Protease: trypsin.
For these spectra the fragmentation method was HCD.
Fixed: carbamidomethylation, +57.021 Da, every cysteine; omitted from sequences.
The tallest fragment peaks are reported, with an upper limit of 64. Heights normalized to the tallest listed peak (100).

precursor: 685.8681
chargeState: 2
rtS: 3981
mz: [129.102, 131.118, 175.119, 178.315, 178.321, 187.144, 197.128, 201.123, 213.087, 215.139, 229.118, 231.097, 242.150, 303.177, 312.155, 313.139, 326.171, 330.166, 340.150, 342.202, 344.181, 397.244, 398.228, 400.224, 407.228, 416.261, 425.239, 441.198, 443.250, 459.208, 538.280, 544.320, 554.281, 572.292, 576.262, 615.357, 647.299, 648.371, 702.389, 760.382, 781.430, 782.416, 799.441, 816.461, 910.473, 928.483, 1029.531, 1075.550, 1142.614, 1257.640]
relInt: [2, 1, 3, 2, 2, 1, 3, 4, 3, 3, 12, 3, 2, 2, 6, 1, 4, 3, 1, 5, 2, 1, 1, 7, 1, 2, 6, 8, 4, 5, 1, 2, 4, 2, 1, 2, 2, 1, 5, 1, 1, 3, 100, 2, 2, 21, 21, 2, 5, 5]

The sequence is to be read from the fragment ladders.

Precursor neutral mass is 1369.722 Da (m/z 685.8681, charge state 2+).

The y ladder begins at 19.018 (water plus a proton) and is read from the C-terminus:
y1 175.119: +156.101 = R
y2 303.177: +128.058 = Q
y3 416.261: +113.084 = L/I
y4 544.320: +128.059 = Q
y5 615.357: +71.037 = A
y6 702.389: +87.032 = S
y7 799.441: +97.052 = P
y8 928.483: +129.042 = E
y9 1029.531: +101.048 = T
y10 1142.614: +113.083 = L/I
y11 1257.640: +115.026 = D
Last y -> MH+ (whole peptide): 113.09 = L/I

b ions in order from the N-terminus, measured from a proton (1.007):
b2 229.118: +228.111 = a gap that may be D + L/I, or E + V, or M + P (this step gives no order)
b3 342.202: +113.084 = L/I
b4 443.250: +101.048 = T
b5 572.292: +129.042 = E

Peptide match IDLTEPSAQLQR; calc. mass 1369.720 Da. The masses do not tell L from I, so that choice is not read from the ladders.

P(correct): 99%
Assigned peaks: 175.119 is y1, 187.144 is internal LT-CO, 197.128 is internal LT-H2O, 201.123 is a2, 213.087 is internal TE-H2O, 215.139 is internal LT, 229.118 is b2, 231.097 is internal TE, 242.150 is internal QL, 303.177 is y2, 312.155 is internal DLT-H2O, 326.171 is internal LTE-H2O, 330.166 is internal DLT, 342.202 is b3, 344.181 is internal LTE, 400.224 is y7++, 416.261 is y3, 425.239 is b4-H2O, 443.250 is b4, 459.208 is internal DLTE, 544.320 is y4, 554.281 is b5-H2O, 572.292 is b5, 615.357 is y5, 702.389 is y6, 781.430 is y7-H2O, 782.416 is y7-NH3, 799.441 is y7, 910.473 is y8-H2O, 928.483 is y8, 1029.531 is y9, 1142.614 is y10, 1257.640 is y11